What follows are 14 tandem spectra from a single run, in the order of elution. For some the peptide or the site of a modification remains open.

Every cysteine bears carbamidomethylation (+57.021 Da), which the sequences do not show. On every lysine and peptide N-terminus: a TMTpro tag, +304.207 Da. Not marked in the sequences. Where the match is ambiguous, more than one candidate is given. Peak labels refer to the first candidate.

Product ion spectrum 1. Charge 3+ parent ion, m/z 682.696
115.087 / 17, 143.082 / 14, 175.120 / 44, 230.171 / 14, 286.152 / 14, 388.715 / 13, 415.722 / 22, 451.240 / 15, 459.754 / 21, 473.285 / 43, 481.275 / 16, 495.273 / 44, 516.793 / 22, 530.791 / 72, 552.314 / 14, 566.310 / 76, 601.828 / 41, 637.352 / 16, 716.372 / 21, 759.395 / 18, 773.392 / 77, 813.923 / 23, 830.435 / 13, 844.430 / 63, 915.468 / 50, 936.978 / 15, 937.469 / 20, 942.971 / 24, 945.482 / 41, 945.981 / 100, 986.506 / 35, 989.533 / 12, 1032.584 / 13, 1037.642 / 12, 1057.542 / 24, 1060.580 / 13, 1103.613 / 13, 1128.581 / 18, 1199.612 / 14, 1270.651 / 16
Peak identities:
773.392	y8
566.310	b9++
530.791	b8++
844.430	y9
915.468	y10
175.120	y1
495.273	b7++
473.285	y4
601.828	b10++
986.506	y11
1057.542	y12
813.923	y18++
415.722	b5-NH3++
716.372	y7
459.754	b6++
759.395	b4-NH3
1128.581	y13
115.087	int. AA-CO
1270.651	y15
637.352	b11++
451.240	b6-NH3++
286.152	y2-NH3
1199.612	y14
143.082	int. AA
830.435	b5-NH3
1032.584	a8
388.715	b4++
1060.580	b8
989.533	b7
Interpretation: DRAEAAAAAAAGGGEGLQR [very high, 99%]
Molecular formula: C77[13C]7H141N27[15N]2O30

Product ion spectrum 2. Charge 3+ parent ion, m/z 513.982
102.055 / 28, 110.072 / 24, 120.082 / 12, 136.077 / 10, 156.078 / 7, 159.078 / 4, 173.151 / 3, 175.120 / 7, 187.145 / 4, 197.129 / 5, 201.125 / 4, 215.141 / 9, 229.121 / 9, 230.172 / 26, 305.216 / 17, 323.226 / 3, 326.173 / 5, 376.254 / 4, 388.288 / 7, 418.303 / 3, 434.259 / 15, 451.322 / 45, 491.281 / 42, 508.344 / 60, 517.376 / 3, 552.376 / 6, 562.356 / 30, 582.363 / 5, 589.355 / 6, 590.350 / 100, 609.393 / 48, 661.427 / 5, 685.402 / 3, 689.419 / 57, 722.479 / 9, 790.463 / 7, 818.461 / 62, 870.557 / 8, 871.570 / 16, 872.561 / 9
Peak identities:
590.350	b3
818.461	b5
508.344	y2
689.419	b4
609.393	y3
451.322	y1
491.281	b2
562.356	a3
102.055	immonium E
305.216	whole tag
434.259	b1
722.479	y4
215.141	int. IT
229.121	int. VE
790.463	a5
197.129	int. IT-H2O
661.427	a4
159.078	int. TG
187.145	int. IT-CO
201.125	int. VE-CO
Interpretation: EGVVEITGK [very high, 99%]
Molecular formula: C56[13C]14H120N12[15N]4O21

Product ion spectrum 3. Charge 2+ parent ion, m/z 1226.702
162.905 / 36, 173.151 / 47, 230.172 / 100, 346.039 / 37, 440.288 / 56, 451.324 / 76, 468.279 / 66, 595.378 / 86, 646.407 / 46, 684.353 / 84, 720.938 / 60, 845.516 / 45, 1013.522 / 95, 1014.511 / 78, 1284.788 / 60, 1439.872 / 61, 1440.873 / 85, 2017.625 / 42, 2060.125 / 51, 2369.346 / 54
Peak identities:
1013.522	b6
595.378	y3
1440.873	y8 isotope
684.353	b3
451.324	y1
468.279	b1
1439.872	y8
440.288	a1
Interpretation: YESLTDPSKLDSGK [high, 90%]
Molecular formula: C90[13C]21H181N19[15N]6O35

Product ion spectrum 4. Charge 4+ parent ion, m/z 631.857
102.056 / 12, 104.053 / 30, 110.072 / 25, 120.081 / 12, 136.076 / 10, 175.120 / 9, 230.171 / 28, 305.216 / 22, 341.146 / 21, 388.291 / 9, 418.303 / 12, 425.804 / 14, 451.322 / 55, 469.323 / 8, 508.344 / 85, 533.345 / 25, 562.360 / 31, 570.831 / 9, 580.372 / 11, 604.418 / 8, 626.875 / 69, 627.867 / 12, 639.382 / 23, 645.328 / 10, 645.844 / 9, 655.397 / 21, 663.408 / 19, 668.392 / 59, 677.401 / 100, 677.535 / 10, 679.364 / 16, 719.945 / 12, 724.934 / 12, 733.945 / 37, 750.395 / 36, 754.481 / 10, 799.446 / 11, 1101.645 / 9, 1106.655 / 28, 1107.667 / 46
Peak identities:
677.401	b7++
508.344	y2
626.875	b6++
668.392	b7-H2O++
451.322	y1
733.945	b8++
562.360	b5++
104.053	immonium M
639.382	y3
305.216	whole tag
425.804	b2++
724.934	b8-H2O++
102.056	immonium E
418.303	b1
469.323	b3++
Interpretation: LKSEGETIMSSNMGK [very high, 99%]
Molecular formula: C89[13C]21H189N21[15N]6O34S2

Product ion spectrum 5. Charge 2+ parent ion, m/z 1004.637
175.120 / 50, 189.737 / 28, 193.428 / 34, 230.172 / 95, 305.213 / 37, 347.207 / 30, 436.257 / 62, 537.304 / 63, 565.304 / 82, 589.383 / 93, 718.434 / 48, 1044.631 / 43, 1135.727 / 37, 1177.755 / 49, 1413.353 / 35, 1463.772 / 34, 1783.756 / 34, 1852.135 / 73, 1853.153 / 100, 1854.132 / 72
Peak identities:
175.120	y1
1177.755	b5
718.434	y6
1044.631	y9
305.213	whole tag
Interpretation: KQVVNIPSFIVR [high, 90%]
Molecular formula: C81[13C]14H160N20[15N]4O22

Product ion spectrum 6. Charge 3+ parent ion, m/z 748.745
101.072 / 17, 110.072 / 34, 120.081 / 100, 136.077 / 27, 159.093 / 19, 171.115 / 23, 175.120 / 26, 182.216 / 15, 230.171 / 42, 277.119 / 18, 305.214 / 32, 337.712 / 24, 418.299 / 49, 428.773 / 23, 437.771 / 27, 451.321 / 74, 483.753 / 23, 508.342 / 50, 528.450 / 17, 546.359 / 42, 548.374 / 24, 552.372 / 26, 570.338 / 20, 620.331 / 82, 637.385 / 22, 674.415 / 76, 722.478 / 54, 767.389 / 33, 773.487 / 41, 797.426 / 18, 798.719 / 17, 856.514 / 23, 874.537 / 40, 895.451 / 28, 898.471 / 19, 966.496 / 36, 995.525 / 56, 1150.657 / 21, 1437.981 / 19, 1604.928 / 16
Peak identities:
120.081	immonium F
674.415	b3
451.321	y1
995.525	y6
508.342	y2
418.299	b1
546.359	b2
773.487	b4
874.537	b5
305.214	whole tag
856.514	b5-H2O
637.385	y3
1150.657	b7
898.471	y5
277.119	int. FE
797.426	y4
101.072	immonium Q
Interpretation: LQQVTFEVPTCEGK [very high, 99%]
Molecular formula: C87[13C]14H164N20[15N]4O30S

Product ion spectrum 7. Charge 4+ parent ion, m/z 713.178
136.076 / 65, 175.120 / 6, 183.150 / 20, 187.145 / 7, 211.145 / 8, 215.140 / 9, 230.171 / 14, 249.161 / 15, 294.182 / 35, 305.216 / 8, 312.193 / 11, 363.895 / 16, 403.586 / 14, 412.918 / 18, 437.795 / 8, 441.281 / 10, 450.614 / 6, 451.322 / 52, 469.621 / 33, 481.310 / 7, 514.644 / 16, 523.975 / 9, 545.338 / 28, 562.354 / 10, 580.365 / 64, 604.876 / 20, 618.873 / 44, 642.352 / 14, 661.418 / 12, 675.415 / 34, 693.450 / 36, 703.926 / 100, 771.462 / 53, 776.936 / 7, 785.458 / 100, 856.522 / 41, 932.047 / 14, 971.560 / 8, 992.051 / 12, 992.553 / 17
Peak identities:
703.926	b7++
785.458	b8++
136.076	immonium Y
580.365	y2
451.322	y1
618.873	b5++
693.450	y3
294.182	int. PIT-H2O
675.415	b6++
469.621	b7+++
545.338	b4++
183.150	int. PI-CO
412.918	b5+++
363.895	b4+++
932.047	b11-H2O++
312.193	int. PIT
562.354	y2-H2O
523.975	b8+++
215.140	int. IT
211.145	int. PI
305.216	whole tag
437.795	b2++
187.145	int. IT-CO
481.310	b3++
450.614	b6+++
Interpretation: KHSQFIGYPITLYLEK [very high, 99%]
Molecular formula: C117[13C]21H216N24[15N]6O33

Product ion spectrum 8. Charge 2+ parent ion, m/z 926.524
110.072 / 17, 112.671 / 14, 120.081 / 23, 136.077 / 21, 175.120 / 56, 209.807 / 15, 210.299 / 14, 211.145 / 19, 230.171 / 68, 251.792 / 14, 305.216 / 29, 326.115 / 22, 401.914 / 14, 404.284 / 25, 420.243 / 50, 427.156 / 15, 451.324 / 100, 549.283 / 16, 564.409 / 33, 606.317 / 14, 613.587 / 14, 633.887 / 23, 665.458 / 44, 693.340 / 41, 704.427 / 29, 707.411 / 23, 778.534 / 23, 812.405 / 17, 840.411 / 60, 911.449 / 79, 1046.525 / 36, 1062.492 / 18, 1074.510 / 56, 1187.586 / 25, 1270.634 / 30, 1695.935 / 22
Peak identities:
451.324	y1
911.449	b6
840.411	b5
1074.510	b7
420.243	b1
665.458	y3
693.340	b4
564.409	y2
1270.634	b9-H2O
305.216	whole tag
1187.586	b8
120.081	immonium F
778.534	y4
136.077	immonium Y
549.283	b2
606.317	b3
Interpretation: DEGSFAYLTIK [very high, 99%]
Molecular formula: C73[13C]14H136N14[15N]4O25

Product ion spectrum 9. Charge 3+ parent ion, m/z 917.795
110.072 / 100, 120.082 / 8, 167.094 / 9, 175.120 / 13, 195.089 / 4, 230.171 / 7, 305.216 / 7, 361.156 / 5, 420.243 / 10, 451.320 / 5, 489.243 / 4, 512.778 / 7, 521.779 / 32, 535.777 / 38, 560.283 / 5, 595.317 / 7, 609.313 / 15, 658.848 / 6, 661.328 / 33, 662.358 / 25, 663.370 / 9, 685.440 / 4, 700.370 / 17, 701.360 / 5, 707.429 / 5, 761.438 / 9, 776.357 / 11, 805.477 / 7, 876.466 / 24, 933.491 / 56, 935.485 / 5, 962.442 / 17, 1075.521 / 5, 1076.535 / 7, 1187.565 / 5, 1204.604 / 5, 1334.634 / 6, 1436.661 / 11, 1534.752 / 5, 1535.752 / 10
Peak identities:
110.072	immonium H
933.491	b6
535.777	b7++
661.328	y6
876.466	b5
962.442	y8
700.370	b10-H2O++
609.313	b8++
175.120	y1
776.357	y7
420.243	b1
167.094	int. GH-CO
761.438	b4
120.082	immonium F
305.216	whole tag
658.848	b9++
1334.634	y11
1075.521	y9
1534.752	y13
560.283	y5
361.156	int. TMQ
195.089	int. GH
489.243	y4
Interpretation: DLEVDGHFVTMQIWDTAGQER [high, 90%]
Molecular formula: C114[13C]7H184N30[15N]2O39S

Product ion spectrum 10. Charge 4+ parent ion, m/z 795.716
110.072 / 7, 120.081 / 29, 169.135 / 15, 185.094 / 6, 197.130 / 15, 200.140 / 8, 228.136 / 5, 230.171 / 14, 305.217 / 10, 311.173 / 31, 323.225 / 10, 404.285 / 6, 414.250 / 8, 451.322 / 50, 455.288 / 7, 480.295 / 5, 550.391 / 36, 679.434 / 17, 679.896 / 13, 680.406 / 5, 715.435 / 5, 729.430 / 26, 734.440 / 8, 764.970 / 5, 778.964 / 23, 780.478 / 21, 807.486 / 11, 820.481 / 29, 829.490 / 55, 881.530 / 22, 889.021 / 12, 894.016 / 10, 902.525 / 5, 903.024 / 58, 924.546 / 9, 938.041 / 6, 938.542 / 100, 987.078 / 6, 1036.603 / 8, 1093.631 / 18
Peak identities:
938.542	b15++
903.024	b14++
829.490	b13++
451.322	y1
550.391	y2
311.173	int. PVN
820.481	b13-H2O++
120.081	immonium F
729.430	b11++
778.964	b12++
881.530	y5
780.478	y4
1093.631	b18++
679.434	y3
169.135	int. PV-CO
197.130	int. PV
679.896	b10++
305.217	whole tag
894.016	b14-H2O++
1036.603	b17++
200.140	int. NI-CO
404.285	b1
987.078	b16++
228.136	int. NI
Interpretation: VETGILRPGMVVTFAPVNITTEVK [very high, 99%]
Molecular formula: C132[13C]14H245N31[15N]4O40S

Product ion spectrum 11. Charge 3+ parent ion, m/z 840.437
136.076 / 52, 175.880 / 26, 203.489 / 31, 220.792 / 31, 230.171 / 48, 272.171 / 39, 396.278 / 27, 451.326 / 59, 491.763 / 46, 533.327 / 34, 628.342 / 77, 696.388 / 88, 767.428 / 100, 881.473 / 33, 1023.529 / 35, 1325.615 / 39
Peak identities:
767.428	b4
696.388	b3
628.342	y6
136.076	immonium Y
1325.615	y13
533.327	b2
881.473	b5
Interpretation: DLYANTVLSGGTTMYPGIADR [low, 45%]; else DLYANTVLSGGTTMYPGLADR [low, 45%]
Leucine and isoleucine cannot be told apart here.

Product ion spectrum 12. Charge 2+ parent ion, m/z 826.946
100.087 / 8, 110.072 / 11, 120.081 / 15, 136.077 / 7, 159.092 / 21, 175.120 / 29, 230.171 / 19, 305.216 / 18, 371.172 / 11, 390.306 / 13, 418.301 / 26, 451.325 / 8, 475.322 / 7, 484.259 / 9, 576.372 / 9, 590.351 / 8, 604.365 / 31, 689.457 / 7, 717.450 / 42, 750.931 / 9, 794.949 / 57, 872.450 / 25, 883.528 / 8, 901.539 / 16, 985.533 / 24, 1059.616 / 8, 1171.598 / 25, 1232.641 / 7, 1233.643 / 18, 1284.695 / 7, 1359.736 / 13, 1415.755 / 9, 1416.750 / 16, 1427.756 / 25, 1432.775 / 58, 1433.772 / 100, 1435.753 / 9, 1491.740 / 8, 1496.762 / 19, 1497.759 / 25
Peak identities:
794.949	precursor-CH4SO++
717.450	b4
604.365	b3
175.120	y1
418.301	b1
1171.598	y10-CH4SO
872.450	y7-CH4SO
985.533	y8-CH4SO
159.092	immonium W
305.216	whole tag
901.539	b6
390.306	a1
371.172	int. PSW
576.372	a3
484.259	int. LPSW
883.528	b6-H2O
689.457	a4
475.322	b2
Interpretation: LGELPSWIMM(+15.99)R [low, 50%]; else LGELPSWIM(+15.99)MR [low, 50%]
The doubt is over which residue is modified.

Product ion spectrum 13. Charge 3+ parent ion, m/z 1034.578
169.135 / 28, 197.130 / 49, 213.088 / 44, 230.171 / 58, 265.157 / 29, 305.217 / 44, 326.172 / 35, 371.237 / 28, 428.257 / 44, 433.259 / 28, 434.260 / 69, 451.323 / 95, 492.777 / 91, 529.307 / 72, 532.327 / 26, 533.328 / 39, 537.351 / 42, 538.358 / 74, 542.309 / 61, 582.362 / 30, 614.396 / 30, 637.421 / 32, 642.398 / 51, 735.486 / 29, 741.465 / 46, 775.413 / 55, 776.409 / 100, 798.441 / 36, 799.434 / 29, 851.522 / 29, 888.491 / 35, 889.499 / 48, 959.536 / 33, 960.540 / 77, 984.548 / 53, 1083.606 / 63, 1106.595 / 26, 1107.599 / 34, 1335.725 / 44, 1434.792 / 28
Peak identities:
776.409	y11++
451.323	y1
492.777	b6++
529.307	b2
1083.606	b7
542.309	b7++
984.548	b6
642.398	b3
197.130	int. VP
741.465	b4
428.257	b5++
213.088	int. PD
305.217	whole tag
798.441	y4
326.172	int. EVP
582.362	y2
614.396	a3
265.157	b2++
371.237	b4++
169.135	int. VP-CO
Interpretation: SHLVNEVPVLASPDLLSEVSEMK [high, 90%]
Molecular formula: C125[13C]14H231N29[15N]4O43S

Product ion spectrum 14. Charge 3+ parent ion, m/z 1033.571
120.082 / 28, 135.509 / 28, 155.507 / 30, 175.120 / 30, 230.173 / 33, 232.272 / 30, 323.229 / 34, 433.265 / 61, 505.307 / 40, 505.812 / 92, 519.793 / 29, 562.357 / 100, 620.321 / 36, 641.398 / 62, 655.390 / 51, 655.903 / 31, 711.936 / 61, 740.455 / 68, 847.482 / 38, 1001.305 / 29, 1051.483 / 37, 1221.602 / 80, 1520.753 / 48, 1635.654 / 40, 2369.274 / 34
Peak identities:
562.357	b5++
505.812	b4++
1221.602	y10
740.455	b8++
711.936	b7++
655.390	b6++
1520.753	y13
847.482	b10++
1051.483	y8
175.120	y1
Interpretation: KGSELWLGVDALGLNIYEQNDR [high, 90%]
Molecular formula: C126[13C]14H222N32[15N]4O42

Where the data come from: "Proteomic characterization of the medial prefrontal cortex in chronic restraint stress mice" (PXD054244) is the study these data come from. The sample analysed here came from Mus musculus. Chronic restraint stress was used to model depression in mice, and proteins of the medial prefrontal cortex were compared between stressed and control mice by TMT-labelled quantitative proteomics. Differential proteins were analysed for functional enrichment, pointing to synaptic function, autophagy and Wnt2b/beta-catenin signalling. Proteolysis was carried out with trypsin. Analysis was carried out on Orbitrap Fusion Lumos.